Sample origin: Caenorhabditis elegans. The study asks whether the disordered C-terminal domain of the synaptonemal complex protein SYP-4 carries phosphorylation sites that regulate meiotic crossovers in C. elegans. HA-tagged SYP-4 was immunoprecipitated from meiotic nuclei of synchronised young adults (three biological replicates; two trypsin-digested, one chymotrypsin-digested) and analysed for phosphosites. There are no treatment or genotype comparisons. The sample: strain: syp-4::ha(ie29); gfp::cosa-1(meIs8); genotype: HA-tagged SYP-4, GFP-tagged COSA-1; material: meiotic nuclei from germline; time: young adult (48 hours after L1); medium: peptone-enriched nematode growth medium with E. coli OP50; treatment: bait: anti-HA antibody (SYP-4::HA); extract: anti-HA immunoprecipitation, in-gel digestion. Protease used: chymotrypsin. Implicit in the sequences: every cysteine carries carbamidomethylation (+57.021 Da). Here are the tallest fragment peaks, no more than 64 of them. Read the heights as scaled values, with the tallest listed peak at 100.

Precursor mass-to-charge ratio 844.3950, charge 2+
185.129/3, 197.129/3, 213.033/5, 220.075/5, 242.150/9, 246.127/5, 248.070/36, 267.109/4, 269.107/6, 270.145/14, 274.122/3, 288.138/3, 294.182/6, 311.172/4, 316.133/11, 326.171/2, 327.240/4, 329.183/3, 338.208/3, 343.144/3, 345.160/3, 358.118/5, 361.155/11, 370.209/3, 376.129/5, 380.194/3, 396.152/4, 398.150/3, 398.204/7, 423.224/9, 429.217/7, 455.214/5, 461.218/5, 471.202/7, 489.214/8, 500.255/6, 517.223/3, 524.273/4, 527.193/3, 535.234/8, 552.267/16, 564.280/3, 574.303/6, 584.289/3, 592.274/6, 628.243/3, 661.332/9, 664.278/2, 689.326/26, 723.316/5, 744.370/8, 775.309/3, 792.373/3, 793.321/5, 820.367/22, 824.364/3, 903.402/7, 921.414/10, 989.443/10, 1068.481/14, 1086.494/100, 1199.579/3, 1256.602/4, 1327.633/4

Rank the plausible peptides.
SCIAGLPPVEEHMTF (prob. 0.99)

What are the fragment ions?
y(4) (535.234) | y(5) (664.278) | y(6) (793.321) | y(8) (989.443) | y(9) (1086.494) | y(10) (1199.579) | y(11) (1256.602) | y(12) (1327.633) | b(2) (248.070) | b(3) (361.155) | b(5) (489.214) | y(4)-18 (517.223) | y(6)-18 (775.309) | y(9)-18 (1068.481) | b(3)-18 (343.144) | b(5)-18 (471.202) | b(6)-18 (584.289) | a(2) (220.075) | a(5) (461.218) | int. IA (185.129) | int. PV (197.129) | int. IAG (242.150) | int. CI-28 (246.127) | int. EH (267.109) | int. HM (269.107) | int. CI (274.122) | int. PPV (294.182) | int. PVE (326.171) | int. CIA (345.160) | int. EEH (396.152) | int. EHM (398.150) | int. PPVE (423.224) | int. PVEE (455.214) | int. EEHM (527.193) | int. PPVEE (552.267) | int. PVEEH (592.274) | int. PPVEEH (689.326) | int. PVEEHM (723.316)

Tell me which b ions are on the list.
b2, b3 and b5.

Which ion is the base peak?
At m/z 1086.494 the ion is y(9), which denotes the last 9 residues (PPVEEHMTF), charge 1+.